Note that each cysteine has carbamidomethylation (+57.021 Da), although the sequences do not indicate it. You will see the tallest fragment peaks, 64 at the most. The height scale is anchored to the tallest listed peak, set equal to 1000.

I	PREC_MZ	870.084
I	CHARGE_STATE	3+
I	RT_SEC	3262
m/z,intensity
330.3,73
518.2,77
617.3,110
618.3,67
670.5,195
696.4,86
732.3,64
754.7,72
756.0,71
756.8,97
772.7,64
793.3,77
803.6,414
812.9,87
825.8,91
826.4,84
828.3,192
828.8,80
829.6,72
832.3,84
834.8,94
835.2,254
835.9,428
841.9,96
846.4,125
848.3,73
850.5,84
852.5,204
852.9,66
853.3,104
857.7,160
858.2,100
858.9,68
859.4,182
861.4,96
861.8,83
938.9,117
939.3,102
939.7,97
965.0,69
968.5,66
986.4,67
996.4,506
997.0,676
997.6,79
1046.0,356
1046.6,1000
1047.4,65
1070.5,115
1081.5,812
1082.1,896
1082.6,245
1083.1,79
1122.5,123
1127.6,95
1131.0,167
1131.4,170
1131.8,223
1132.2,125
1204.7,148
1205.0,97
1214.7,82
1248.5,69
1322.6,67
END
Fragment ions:
m/z 793.3: y14++
m/z 857.7: y15++ +E
m/z 938.9: y16++ +Y
m/z 996.4: y17++ +D
m/z 1046.0: y18++ +V
m/z 1081.5: y19++ +A
m/z 1131.4: y20++ +V
m/z 754.7: y20+++
m/z 1204.7: y21++ +F
m/z 803.6: y21+++
m/z 518.2: b5
m/z 617.3: b6 +V
m/z 732.3: b7 +D
m/z 330.3: b3-H2O
m/z 812.9: b14-H2O++
What it could be:
1) LSFVAVDYEQEMETSKTSSSIEK: 0.90
Formula: C112H178N26O43S
Theoretical neutral mass: 2607.2262 Da
Matched intensity: 29%
Cleavages seen: 8 of 22
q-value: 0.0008
Observed mass: 2607.230 Da
Order not fixed by the main ion series: L1-S2, Q10-K23

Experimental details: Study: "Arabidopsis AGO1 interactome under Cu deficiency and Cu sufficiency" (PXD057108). The sample under study is from Arabidopsis thaliana. The sample: strain: Col-0; material: seedlings; time: 12 days growth; extract: Strep-Tactin affinity purification of TST-AGO1 complexes. Digestion of the proteins employed trypsin. The spectra come from Orbitrap Fusion, and fragmentation was by CID. The fragment scans are low resolution (about ±0.5 m/z).